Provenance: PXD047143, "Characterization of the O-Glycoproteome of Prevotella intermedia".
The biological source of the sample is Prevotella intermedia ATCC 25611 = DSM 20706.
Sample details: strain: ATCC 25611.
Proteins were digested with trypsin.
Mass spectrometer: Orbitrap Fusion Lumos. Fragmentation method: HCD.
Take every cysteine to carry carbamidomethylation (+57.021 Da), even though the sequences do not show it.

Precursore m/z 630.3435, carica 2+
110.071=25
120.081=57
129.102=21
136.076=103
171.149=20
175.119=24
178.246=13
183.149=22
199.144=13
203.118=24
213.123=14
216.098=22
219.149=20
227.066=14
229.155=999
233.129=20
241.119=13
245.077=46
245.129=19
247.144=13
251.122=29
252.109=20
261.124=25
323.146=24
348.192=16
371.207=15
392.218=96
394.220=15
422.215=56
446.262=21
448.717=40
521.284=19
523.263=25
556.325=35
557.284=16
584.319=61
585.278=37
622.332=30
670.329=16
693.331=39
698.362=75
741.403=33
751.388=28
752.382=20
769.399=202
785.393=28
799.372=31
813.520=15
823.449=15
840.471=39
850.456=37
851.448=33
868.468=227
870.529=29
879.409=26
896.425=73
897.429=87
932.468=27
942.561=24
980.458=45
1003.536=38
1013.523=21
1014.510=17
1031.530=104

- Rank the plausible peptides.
  VFTVHNAVYPL
Estimated confidence: very high, 99%

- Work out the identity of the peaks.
  229.16  y2
392.22  y3
247.14  b2
348.19  b3
584.32  b5
698.36  b6
769.40  b7
868.47  b8
1031.53  b9
751.39  b7-H2O
850.46  b8-H2O
851.45  b8-NH3
1014.51  b9-NH3
219.15  a2
556.33  a5
741.40  a7
840.47  a8
1003.54  a9
233.13  int. YP-CO
252.11  int. HN
261.12  int. YP
323.15  int. HNA
422.22  int. VHNA
110.07  immonium H
120.08  immonium F
136.08  immonium Y

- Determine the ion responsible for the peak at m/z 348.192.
  mz=348.192; ion=b3; description=the first 3 residues (VFT), charge 1+

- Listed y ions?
  y2 and y3.

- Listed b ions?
  b2, b3, b5, b6, b7, b8 and b9.